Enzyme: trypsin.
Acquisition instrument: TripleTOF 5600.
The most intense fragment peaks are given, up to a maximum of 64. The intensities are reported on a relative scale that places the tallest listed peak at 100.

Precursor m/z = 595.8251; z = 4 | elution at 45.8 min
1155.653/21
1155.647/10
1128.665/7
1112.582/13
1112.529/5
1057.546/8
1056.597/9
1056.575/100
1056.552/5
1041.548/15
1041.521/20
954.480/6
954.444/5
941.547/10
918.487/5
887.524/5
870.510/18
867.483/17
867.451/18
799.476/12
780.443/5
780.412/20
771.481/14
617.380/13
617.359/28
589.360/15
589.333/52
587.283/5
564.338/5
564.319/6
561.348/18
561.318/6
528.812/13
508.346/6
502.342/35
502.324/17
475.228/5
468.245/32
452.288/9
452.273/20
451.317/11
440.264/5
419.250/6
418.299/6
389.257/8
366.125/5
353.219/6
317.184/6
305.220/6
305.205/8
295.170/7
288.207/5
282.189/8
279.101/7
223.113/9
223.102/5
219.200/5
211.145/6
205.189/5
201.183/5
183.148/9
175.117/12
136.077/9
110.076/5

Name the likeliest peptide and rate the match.
[+304.2054]-FHPLAADVLASSSYDLTIR
Confidence: very high, 99%
Could also be: none

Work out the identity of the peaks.
1056.575  b7
589.333  b2
502.342  y4
468.245  int(PLAAD)
617.359  y5
780.412  y6
1041.521  y9
561.348  a2
867.451  y7
870.510  b5
771.481  a4
175.117  y1
799.476  b4
941.547  b6
1155.647  b8
136.077  imm(Y)
452.288  b1
183.148  int(PL-CO)
389.257  y3
295.170  b2(2+)
211.145  int(PL)
954.480  y8
353.219  int(PLAA)
288.207  y2
366.125  int(SYD)

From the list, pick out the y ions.
y1, y2, y3, y4, y5, y6, y7, y8 and y9.

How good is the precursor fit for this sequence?
Calculated m/z 595.8258 implies an error of -1.2 ppm.

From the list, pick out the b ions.
b1, b2, b4, b5, b6, b7 and b8.

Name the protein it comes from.
Coronin (LOC101093982, A0ABI7WHQ9), residues 600 to 618.